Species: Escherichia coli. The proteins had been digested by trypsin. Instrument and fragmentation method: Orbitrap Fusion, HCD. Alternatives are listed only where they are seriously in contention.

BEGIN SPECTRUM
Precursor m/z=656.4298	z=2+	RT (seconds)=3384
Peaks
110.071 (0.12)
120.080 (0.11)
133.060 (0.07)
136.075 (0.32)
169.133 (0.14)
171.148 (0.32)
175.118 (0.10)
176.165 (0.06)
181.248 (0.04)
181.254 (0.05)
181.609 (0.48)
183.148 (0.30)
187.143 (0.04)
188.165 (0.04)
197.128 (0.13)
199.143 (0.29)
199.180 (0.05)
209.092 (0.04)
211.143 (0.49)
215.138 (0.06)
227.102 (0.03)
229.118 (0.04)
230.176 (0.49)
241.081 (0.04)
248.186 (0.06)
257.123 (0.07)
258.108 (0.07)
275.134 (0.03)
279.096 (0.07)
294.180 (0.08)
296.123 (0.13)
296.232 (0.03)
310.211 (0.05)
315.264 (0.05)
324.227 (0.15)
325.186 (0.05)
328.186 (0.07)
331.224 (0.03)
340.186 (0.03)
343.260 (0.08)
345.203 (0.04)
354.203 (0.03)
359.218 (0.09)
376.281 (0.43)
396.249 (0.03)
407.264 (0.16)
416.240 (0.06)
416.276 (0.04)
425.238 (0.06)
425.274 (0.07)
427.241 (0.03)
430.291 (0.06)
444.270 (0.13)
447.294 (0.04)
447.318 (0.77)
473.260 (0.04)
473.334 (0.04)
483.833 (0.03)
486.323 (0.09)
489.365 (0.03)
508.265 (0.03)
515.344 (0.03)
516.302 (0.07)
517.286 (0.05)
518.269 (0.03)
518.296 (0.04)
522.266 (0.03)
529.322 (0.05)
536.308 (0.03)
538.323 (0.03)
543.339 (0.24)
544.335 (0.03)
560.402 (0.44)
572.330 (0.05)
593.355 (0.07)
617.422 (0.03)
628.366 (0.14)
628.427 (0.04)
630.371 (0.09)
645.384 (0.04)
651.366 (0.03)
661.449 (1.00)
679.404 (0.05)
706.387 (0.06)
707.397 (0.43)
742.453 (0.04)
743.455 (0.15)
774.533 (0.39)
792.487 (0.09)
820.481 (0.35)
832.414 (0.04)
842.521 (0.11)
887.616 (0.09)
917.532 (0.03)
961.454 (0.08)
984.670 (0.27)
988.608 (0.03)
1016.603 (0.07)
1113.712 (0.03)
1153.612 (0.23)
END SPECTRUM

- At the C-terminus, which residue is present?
  K = lysine.

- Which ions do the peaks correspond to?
  y1 376.281
y2 447.318
y3 560.402
y4 661.449
y5 774.533
y6 887.616
y7 984.670
y8 1113.712
b2 199.143
b3 328.186
b4 425.238
b5 538.323
y2-17 430.291
y7-18^2+ 483.833
a2 171.148
int PLI 324.227
int EPL 340.186
int PLIT 425.274

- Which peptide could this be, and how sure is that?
  VVEPLITLAK[TMT6plex] (0.99)